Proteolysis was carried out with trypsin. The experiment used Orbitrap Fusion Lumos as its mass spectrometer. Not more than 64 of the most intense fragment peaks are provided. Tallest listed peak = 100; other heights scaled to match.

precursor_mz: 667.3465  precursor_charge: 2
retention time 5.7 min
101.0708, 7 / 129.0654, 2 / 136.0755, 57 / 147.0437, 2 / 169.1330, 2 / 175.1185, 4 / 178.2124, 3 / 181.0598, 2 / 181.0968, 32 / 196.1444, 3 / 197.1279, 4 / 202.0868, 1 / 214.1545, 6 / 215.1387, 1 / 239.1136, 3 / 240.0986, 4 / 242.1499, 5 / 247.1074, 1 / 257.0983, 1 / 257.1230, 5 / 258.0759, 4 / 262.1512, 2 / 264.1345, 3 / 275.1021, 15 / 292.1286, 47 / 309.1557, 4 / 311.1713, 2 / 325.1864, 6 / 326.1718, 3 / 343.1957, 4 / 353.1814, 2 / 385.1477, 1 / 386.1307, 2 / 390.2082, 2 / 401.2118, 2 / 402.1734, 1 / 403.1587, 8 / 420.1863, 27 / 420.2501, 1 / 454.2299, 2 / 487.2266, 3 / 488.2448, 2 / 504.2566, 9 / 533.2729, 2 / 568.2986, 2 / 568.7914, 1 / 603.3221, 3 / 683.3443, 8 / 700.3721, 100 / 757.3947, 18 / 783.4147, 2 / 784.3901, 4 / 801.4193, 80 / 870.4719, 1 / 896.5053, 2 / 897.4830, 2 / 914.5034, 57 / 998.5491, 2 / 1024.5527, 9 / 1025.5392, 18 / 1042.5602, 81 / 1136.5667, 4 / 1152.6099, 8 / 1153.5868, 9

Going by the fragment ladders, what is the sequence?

The precursor m/z of 667.3465 at charge 2+ translates to a neutral mass of 1332.678 Da.

With water plus a proton (19.018) as the starting point, the y ladder from the C-terminus reads:
y1 175.1185: +156.1007 = R
y2 262.1512: +87.0327 = S
y3 390.2082: +128.0570 = Q
y4 504.2566: +114.0484 = N
y5 603.3221: +99.0655 = V
y6 700.3721: +97.0500 = P
y7 801.4193: +101.0472 = T
y8 914.5034: +113.0841 = L/I
y9 1042.5602: +128.0568 = Q
Intact peptide (MH+) less the final y ion: 291.13 = possibly Q + Y

Beginning at a proton (1.007), read the b ions from the N-terminus:
b2 292.1286: +291.1213 = possibly Q + Y
b3 420.1863: +128.0577 = Q
b4 533.2729: +113.0866 = L/I

From these steps alone: <gap 291.1213>QLTPVNQSR. L stands for leucine or isoleucine, which have the same mass.

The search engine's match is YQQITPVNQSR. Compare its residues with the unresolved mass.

291.1213 = YQ (calculated 291.122)
The whole peptide comes to 1332.679 Da, against 1332.678 measured.

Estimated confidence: 0.99
Annotated peaks:
- 101.07: immonium Q
- 136.08: immonium Y
- 169.13: internal-PV-CO
- 175.12: y1
- 197.13: internal-PV
- 214.15: internal-QI-CO
- 215.14: internal-IT
- 242.15: internal-QI
- 257.12: internal-QQ
- 262.15: y2
- 264.13: a2
- 275.10: b2-NH3
- 292.13: b2
- 311.17: internal-PVN
- 325.19: internal-QIT-H2O
- 343.20: internal-QIT
- 390.21: y3
- 401.21: y7++
- 402.17: b3-H2O
- 403.16: b3-NH3
- 420.19: b3
- 487.23: y4-NH3
- 504.26: y4
- 533.27: b4
- 603.32: y5
- 683.34: y6-NH3
- 700.37: y6
- 783.41: y7-H2O
- 784.39: y7-NH3
- 801.42: y7
- 897.48: y8-NH3
- 914.50: y8
- 1024.55: y9-H2O
- 1025.54: y9-NH3
- 1042.56: y9
- 1152.61: y10-H2O
- 1153.59: y10-NH3